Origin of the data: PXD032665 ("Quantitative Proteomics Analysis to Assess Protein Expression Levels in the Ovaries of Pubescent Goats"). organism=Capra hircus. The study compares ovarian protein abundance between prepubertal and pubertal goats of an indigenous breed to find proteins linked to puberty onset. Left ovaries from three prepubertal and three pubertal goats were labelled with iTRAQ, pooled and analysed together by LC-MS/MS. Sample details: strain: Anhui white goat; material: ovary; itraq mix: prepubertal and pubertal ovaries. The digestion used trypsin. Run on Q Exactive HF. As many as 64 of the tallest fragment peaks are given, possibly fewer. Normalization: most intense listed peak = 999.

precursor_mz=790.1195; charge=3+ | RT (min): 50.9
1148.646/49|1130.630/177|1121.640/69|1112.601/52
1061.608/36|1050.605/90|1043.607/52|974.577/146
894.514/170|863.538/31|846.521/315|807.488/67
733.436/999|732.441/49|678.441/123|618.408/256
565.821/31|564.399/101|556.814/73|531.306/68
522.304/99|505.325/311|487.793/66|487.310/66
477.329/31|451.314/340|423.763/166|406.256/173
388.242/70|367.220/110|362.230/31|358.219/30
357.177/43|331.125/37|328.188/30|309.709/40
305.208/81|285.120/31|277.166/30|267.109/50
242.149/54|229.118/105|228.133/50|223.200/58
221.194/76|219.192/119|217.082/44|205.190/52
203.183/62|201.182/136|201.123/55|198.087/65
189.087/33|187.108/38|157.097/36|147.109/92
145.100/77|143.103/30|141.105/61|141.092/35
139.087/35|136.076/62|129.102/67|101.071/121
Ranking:
- (+304.21)-TVLDLQSSVAGVSENLK(+304.21) (almost certain)
Mods: an iTRAQ 8-plex tag on the N-terminus and an iTRAQ 8-plex tag on K17 | Molecular formula: C89[13C]14H178N26[15N]2O34 | Theoretical neutral mass: 2367.3471 Da | Precursor error: -4.4 ppm | Matched intensity: 67% | Backbone bonds with an ion: 15 of 16
Peak assignments: 451.31: y1 +K(+304.21), 564.40: y2 +L, 678.44: y3 +N, 807.49: y4 +E, 894.51: y5 +S, 1050.61: y7 +GV, 1121.64: y8 +A, 406.26: b1 +(+304.21)-T, 505.33: b2 +V, 618.41: b3 +L, 733.44: b4 +D, 846.52: b5 +L, 974.58: b6 +Q, 1061.61: b7 +S, 1148.65: b8 +S, 487.31: b2-H2O, 1130.63: b8-H2O, 477.33: a2, 129.10: int GV-CO, 157.10: int GV, 187.11: int SV, 189.09: int SE-CO, 201.12: int LD-CO, 217.08: int SE, 228.13: int NL, 229.12: int LD, 242.15: int LQ, 331.13: int SEN, 357.18: int DLQ, 101.07: imm Q, 305.21: intact tag